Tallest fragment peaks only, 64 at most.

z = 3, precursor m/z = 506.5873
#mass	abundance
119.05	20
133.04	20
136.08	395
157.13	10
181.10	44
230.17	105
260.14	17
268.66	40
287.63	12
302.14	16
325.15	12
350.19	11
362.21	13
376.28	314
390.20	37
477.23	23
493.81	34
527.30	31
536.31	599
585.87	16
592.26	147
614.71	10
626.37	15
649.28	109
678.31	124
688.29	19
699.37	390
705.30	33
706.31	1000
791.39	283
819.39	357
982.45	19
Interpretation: [+229.1629]-C[+57.0215]SDGGIYC[+57.0215]K[+229.1629] (confidence 0.99)
Mods: a TMT 6/10/11-plex tag on the N-terminus, carbamidomethylation on C1, carbamidomethylation on C8 and a TMT 6/10/11-plex tag on K9
Chemical formula: C58[13C]8H106N14[15N]2O20S2
Calculated mass: 1516.7420 Da
Precursor error: -1.3 ppm
Matched intensity: 94%
Cleavages seen: 8 of 8
Observed mass: 1516.740 Da
Stretches of unproven order: none
Peaks accounted for: immonium C(cam) at 133.04, immonium Y at 136.08, whole tag at 230.17, y_2-NH3++ at 260.14, y_2++ at 268.66, y_3++ at 350.19, a_1+ at 362.21, y_1+ at 376.28, b_1+ at 390.20, b_2+ at 477.23, y_2+ at 536.31, b_3+ at 592.26, b_4+ at 649.28, a_5+ at 678.31, b_5-H2O+ at 688.29, y_3+ at 699.37, b_5+ at 706.31, a_6+ at 791.39, b_6+ at 819.39, b_7+ at 982.45

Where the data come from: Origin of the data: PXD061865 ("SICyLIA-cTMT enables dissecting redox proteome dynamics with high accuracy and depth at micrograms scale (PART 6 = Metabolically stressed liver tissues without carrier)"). The sample is from Mus musculus. Recorded for this sample: strain: C57BL/6J background; material: liver; tmt channels: wild type and ob/ob mouse livers. The protease here was trypsin. Recorded on Orbitrap Fusion Lumos. These are deconvoluted peaks, so an ion of higher charge, the precursor included, can appear at its 1+ m/z.